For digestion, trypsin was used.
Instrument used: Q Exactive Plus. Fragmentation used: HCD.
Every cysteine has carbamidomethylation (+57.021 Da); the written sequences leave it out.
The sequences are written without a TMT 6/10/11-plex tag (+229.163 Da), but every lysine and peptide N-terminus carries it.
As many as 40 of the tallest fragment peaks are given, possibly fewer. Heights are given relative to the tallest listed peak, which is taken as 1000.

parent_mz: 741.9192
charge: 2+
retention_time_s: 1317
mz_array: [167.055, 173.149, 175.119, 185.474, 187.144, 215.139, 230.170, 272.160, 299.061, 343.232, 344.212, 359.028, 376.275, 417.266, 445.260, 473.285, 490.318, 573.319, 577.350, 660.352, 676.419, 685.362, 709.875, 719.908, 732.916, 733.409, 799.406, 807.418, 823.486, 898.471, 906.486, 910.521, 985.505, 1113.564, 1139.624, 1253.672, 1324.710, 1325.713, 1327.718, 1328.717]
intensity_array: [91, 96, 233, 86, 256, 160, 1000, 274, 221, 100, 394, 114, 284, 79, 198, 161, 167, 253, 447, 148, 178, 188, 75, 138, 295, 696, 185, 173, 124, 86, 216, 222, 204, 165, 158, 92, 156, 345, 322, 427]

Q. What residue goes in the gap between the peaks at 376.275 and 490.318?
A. It works out to 114.043, which fits asparagine (N) (residue mass 114.043).

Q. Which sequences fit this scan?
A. NTQSFVSNK
ID confidence: secure, 99%

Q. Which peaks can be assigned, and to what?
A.
230.17: whole tag
344.21: b1
376.28: y1
417.27: a2
445.26: b2
490.32: y2
573.32: b3
577.35: y3
660.35: b4
676.42: y4
732.92: prec-H2O^2
733.41: prec-NH3^2
807.42: b5
823.49: y5
906.49: b6
910.52: y6
1139.62: y8